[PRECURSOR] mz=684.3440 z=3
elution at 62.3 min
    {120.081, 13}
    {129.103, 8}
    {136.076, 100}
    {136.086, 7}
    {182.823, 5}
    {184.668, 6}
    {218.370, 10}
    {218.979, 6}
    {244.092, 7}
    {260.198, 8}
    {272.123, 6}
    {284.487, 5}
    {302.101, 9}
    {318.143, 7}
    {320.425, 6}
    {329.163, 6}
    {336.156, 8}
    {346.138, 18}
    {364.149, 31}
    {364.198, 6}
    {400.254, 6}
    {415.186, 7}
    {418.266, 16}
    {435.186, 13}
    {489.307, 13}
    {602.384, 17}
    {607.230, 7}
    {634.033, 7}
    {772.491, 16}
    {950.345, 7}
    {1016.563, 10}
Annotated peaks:
136.076  imm(Y)
364.149  b3
346.138  b3-H2O
602.384  y6
418.266  y4
772.491  y8
489.307  y5
435.186  b4
1016.563  y10
336.156  a3
129.103  y1-H2O
260.198  y2
607.230  b6
244.092  internal AGD
400.254  y4-H2O
272.123  internal GDV
Putative peptide: (+27.99)-ATYAGDVTDIDEGILAGTLK
ID confidence: very low, 35%
Competing matches: other - moderate, 65%

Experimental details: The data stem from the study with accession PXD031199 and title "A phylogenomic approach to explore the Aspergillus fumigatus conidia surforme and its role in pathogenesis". Sample conditions: material: conidial surface peptides (trypsin shaving); medium: potato dextrose agar. Digestion: trypsin. Instrument used: Q Exactive HF.